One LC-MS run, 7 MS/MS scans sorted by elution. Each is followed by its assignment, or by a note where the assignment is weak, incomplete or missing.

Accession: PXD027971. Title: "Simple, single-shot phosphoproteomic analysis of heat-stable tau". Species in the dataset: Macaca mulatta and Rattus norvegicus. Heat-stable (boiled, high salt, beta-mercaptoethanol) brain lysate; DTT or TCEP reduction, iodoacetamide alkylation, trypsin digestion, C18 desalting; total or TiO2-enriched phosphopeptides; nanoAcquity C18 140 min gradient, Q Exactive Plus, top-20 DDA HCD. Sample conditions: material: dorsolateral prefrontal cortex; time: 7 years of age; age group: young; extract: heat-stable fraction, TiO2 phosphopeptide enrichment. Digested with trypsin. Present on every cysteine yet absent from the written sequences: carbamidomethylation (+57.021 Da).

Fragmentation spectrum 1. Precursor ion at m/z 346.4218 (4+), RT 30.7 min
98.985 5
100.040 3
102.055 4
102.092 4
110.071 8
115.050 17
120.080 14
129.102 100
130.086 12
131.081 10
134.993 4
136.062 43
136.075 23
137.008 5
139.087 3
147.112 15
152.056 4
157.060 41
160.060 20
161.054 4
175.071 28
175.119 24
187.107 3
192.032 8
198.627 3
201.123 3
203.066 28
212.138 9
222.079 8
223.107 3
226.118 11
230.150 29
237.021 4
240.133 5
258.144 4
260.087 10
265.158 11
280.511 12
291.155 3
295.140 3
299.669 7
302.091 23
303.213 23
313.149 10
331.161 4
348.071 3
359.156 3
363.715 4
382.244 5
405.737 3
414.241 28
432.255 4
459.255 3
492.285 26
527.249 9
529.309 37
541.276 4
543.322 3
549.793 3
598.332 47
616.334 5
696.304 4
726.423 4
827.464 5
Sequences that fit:
* VSDGVTKS[Phospho]PEKR - confident
Molecular formula: C54H96N17O23P; Order taken from the database: V1-S2, V5-K7
Fragment assignments:
102.055,imm(E)
175.119,y1
187.107,b2
240.133,int GVT-H2O
258.144,int GVT
260.087,int SDG
265.158,y4 2+
299.669,y5-H3PO4 2+
303.213,y2
331.161,a4
359.156,b4
363.715,y6-H3PO4 2+
414.241,y3-H2O
432.255,y3
492.285,y9-H3PO4 2+
529.309,y4
541.276,y9 2+
549.793,y10-H3PO4 2+
598.332,y5-H3PO4
696.304,y5
726.423,y6-H3PO4
827.464,y7-H3PO4

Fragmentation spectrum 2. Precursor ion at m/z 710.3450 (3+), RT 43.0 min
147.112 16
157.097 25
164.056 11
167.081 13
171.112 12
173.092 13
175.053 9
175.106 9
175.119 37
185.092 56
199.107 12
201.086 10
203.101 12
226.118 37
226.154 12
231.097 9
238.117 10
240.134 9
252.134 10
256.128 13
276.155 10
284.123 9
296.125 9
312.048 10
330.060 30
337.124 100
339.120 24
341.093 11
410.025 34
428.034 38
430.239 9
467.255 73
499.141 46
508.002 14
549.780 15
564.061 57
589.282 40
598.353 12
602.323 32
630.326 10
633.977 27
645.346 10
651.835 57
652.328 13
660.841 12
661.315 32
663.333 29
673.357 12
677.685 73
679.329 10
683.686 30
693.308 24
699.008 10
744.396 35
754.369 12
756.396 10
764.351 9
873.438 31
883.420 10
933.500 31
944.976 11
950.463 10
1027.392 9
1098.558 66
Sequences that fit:
* AASPAGPRRS[Phospho]PQEAAATPGTR - probable
* AAS[Phospho]PAGPRRSPQEAAATPGTR - unlikely
Too few site-determining ions to place the modification firmly.
Molecular formula: C84H142N31O32P; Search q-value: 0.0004; Order taken from the database: A1-S3, P4-S10, P11-Q12, A16-T17, P18-T20
Fragment assignments, taking the likeliest candidate:
175.119,y1
226.118,int PAG
238.117,int ASP-H2O
256.128,int ASP
430.239,y4
467.255,b10-H3PO4 2+
549.780,y11 2+
602.323,y6
633.977,y18 3+
673.357,y7
677.685,p-H3PO4 3+
693.308,b13 2+
744.396,y8
764.351,b15 2+
873.438,y9
933.500,b10-H3PO4
944.976,y19-H3PO4 2+
950.463,y18 2+
1098.558,y11

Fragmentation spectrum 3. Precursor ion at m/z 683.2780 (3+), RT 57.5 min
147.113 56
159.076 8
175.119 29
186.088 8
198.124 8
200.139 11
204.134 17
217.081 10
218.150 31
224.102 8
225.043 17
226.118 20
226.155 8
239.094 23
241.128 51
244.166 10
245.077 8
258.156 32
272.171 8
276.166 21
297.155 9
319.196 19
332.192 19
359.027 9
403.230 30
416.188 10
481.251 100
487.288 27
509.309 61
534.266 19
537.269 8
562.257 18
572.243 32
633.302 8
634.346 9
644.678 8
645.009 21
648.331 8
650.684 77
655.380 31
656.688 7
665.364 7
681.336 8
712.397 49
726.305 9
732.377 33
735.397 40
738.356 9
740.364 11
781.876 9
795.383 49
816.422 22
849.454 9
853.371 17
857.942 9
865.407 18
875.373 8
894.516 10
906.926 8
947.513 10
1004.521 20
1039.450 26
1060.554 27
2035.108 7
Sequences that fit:
* DSGRSS[Phospho]PGGQDEGGFMAQGK - likely
* DSGRS[Phospho]SPGGQDEGGFMAQGK - unlikely
Too few site-determining ions to place the modification firmly.
From protein: Paxillin (PXN, A0A1D5RC46)
Fragment assignments, taking the likeliest candidate:
147.113,y1
204.134,y2
332.192,y3
403.230,y4
416.188,b4
534.266,y5
572.243,b6-H3PO4
681.336,y6
738.356,y7
795.383,y8
1039.450,y10

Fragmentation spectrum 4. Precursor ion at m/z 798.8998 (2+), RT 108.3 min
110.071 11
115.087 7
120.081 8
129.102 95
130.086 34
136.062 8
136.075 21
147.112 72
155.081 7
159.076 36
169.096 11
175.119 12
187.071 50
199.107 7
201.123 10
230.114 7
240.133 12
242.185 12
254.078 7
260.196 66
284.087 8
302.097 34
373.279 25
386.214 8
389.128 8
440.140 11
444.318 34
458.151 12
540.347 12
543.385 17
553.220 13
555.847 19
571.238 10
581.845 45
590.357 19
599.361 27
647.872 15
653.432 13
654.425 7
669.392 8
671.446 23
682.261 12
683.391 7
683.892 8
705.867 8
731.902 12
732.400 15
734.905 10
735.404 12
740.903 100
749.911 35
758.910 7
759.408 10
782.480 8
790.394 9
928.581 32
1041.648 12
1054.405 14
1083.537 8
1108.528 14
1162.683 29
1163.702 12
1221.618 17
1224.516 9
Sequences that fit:
* DADSS[Phospho]IEKQVALLK - confident
Molecular formula: C65H114N17O27P; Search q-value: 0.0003; Order taken from the database: D1-A2, S5-I6, E7-K8
Fragment assignments:
129.102,y1-H2O
130.086,y1-NH3
147.112,y1
159.076,a2
187.071,b2
242.185,y2-H2O
260.196,y2
284.087,b3-H2O
302.097,b3
373.279,y3
389.128,b4
444.318,y4
458.151,b5-H3PO4
543.385,y5
555.847,y10-H3PO4 2+
571.238,b6-H3PO4
599.361,y11-H3PO4 2+
671.446,y6
705.867,y12 2+
749.911,p-H3PO4 2+
928.581,y8
1054.405,b9
1224.516,b11

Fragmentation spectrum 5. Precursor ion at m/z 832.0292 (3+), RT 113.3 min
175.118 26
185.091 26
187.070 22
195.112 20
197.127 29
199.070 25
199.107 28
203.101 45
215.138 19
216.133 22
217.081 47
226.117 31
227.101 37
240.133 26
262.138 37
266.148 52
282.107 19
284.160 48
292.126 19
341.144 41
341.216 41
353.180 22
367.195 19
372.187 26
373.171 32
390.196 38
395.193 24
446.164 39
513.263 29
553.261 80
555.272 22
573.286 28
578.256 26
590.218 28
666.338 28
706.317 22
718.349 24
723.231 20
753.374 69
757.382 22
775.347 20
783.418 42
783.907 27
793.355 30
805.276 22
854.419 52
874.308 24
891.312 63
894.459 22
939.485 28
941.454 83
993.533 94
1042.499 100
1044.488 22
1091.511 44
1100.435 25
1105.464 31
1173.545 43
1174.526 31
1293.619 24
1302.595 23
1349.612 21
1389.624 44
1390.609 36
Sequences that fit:
* QSS[Phospho]PDQVSPVSEMTSTSLYQDK - probable
* QS[Phospho]SPDQVSPVSEMTSTSLYQDK - unlikely
Too few site-determining ions to place the modification firmly.
Molecular formula: C100H161N26O44PS; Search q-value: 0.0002; Order taken from the database: Q1-Q6, V7-V10, D21-K22
Fragment assignments, taking the likeliest candidate:
199.070,b2-NH3
262.138,y2
266.148,int VSP-H2O
284.160,int VSP
341.144,int PDQ
372.187,y3-H2O
373.171,y3-NH3
390.196,y3
553.261,y4
666.338,y5
723.231,b6
753.374,y6
805.276,b7-NH3
854.419,y7
891.312,b8-H2O
941.454,y8
1042.499,y9
1105.464,b10
1173.545,y10
1302.595,y11
1389.624,y12

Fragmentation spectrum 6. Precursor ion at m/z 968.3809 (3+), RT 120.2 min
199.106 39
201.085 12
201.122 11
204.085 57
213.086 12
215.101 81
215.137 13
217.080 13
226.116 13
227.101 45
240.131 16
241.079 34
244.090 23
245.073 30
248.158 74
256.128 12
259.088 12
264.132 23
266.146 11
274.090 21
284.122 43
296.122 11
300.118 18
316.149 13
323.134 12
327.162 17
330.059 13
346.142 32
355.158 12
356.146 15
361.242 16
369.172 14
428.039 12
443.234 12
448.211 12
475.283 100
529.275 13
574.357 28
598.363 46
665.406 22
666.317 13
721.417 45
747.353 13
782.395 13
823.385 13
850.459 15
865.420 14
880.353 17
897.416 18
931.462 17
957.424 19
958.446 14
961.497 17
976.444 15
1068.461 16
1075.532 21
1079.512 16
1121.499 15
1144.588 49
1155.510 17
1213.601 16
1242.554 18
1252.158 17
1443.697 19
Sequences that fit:
* DVMSDETNNEETES[Phospho]PS[Phospho]QEFVNITK - likely
* DVMSDETNNEET[Phospho]ESPS[Phospho]QEFVNITK - unlikely
* DVMSDET[Phospho]NNEETESPS[Phospho]QEFVNITK - unlikely
* DVMS[Phospho]DETNNEETESPS[Phospho]QEFVNITK - unlikely
Too few site-determining ions to place the modification firmly.
Fragment assignments, taking the likeliest candidate:
215.101,b2
248.158,y2
346.142,b3
361.242,y3
475.283,y4
574.357,y5
721.417,y6
850.459,y7
961.497,y8-NH3
1144.588,y10-H3PO4
1242.554,y10

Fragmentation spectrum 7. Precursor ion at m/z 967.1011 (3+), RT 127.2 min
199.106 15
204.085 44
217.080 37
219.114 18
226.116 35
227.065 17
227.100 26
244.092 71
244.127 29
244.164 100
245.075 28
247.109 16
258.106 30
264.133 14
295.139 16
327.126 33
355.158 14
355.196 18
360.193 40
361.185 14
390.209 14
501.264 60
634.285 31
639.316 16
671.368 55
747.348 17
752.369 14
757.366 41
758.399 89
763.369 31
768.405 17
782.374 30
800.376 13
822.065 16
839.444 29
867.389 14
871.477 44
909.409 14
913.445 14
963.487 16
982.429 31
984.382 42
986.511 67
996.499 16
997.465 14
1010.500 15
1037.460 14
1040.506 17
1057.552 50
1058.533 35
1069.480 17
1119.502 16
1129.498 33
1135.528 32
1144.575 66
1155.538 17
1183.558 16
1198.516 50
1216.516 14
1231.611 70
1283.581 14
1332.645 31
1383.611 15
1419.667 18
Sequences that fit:
* KNFTFNDDFS[Phospho]PSSTSSADLSGLGAEPK - unlikely
* KNFTFNDDFSPS[Phospho]STSSADLSGLGAEPK - unlikely
* KNFTFNDDFSPSS[Phospho]TSSADLSGLGAEPK - unlikely
Too few site-determining ions to place the modification firmly.
Fragment assignments, taking the likeliest candidate:
199.106,int EP-CO
226.116,b2-NH3
227.100,int EP
244.164,y2
258.106,int GAE
355.158,int GAEP
355.196,y3-H2O
390.209,b3
501.264,y5
671.368,y7
752.369,b6
758.399,y8
867.389,b7
871.477,y9
982.429,b8
986.511,y10
1040.506,y11-NH3
1057.552,y11
1129.498,b9
1144.575,y12
1198.516,b10-H3PO4
1231.611,y13
1332.645,y14
1419.667,y15